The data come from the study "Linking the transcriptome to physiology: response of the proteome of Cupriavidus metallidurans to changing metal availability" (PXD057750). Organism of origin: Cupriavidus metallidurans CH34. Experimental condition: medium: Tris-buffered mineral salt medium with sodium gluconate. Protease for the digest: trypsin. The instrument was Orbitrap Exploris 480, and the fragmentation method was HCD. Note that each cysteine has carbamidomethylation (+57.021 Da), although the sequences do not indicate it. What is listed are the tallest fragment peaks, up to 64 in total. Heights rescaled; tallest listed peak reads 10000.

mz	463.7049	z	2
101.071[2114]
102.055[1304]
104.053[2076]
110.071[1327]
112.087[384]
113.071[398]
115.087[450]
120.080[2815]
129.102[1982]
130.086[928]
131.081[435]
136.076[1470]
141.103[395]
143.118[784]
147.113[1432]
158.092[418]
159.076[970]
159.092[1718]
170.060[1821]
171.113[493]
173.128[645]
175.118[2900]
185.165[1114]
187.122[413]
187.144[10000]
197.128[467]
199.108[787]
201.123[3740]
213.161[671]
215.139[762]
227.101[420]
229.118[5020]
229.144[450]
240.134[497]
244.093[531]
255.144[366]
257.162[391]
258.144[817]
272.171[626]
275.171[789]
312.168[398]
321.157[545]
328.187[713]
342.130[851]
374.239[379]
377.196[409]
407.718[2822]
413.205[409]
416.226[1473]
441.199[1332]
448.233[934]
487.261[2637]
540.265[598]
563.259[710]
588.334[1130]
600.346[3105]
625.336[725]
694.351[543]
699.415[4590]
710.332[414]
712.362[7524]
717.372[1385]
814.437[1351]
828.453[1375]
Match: ESFDAAMR 90%
Modifications: none; Calculated mass: 925.3964 Da; Error: -1.2 ppm; Bond coverage: 5 of 7; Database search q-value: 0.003; Protein: Phosphoribosylglycinamide formyltransferase (purN, Q1LJC5); Position in protein: 66-73; Precursor neutral mass: 925.395 Da; Order taken from the database: E1-S2, A6-M7
Fragment matches: 102.055: a1 | 104.053: immonium M | 112.087: immonium R-17 | 120.080: immonium F | 158.092: y1-17 | 175.118: y1 | 377.196: y3 | 448.233: y4 | 563.259: y5 | 710.332: y6